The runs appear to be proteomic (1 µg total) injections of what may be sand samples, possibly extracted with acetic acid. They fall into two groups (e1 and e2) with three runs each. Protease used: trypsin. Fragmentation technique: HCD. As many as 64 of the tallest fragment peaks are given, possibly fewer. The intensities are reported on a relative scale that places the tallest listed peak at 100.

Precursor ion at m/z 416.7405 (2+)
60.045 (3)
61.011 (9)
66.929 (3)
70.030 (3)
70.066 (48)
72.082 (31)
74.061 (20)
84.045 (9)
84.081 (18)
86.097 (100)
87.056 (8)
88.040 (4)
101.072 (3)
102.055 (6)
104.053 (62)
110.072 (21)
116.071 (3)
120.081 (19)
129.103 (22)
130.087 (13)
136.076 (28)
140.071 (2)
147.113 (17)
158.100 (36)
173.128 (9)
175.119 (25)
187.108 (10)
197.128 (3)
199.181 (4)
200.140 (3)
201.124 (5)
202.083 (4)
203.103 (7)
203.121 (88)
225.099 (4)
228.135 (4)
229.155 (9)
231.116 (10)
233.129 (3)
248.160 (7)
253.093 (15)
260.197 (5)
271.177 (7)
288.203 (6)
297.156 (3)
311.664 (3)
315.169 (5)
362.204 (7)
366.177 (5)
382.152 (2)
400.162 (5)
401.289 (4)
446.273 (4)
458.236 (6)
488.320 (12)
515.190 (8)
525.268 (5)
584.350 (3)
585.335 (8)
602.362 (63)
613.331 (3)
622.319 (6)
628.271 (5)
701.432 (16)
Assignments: imm. S at 60.05, imm. V at 72.08, imm. L/I at 86.10, imm. N at 87.06, imm. M at 104.05, internal-SI-CO at 173.13, y1 at 175.12, internal-SI at 201.12, internal-NS at 202.08, a2 at 203.12, b2 at 231.12, y2-NH3 at 271.18, y2 at 288.20, internal-NSI-H2O at 297.16, internal-NSI at 315.17, y3 at 401.29, y4 at 488.32, y5-H2O at 584.35, y5-NH3 at 585.34, y5 at 602.36, y6 at 701.43
Proposed sequence: MVNSILR [99%]
Molecular formula: C35H65N11O10S
Share of listed intensity explained: 53%
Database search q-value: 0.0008